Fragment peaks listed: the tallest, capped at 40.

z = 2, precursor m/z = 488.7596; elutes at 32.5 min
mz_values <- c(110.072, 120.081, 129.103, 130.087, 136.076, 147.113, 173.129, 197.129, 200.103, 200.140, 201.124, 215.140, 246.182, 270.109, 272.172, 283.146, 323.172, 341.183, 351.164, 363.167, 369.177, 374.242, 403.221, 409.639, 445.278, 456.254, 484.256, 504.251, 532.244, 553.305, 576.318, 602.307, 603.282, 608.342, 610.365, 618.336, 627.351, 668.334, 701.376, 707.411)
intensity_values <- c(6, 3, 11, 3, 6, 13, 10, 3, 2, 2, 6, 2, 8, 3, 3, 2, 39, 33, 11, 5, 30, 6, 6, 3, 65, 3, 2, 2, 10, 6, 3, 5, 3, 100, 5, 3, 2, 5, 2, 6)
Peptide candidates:
#1 [Gln->pyro-Glu]-QGTVYAQVK (0.99)
Modifications: cyclisation to pyroglutamate on the N-terminus | Explained intensity: 76% | Bond coverage: 6 of 8 | Protein: Mitochondrial import inner membrane translocase subunit Tim21 (TIMM21, Q9BVV7) | Position in protein: 205-213 | Species: Homo sapiens | Neutral mass: 975.505 Da
Ion assignments: y1 147.11; y2 246.18; y3 374.24; y4 445.28; y5 608.34; y6 707.41; b3 270.11; b4 369.18; b5 532.24; b6 603.28; y1-H2O 129.10; y1-NH3 130.09; b4-H2O 351.16; a4 341.18; int(TV-CO) 173.13; int(AQ) 200.10; int(TV) 201.12; int(YAQ) 363.17; immonium Y 136.08

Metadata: The biological source of the sample is Homo sapiens. The peptides come from proteins digested with trypsin. Fragmentation | HCD.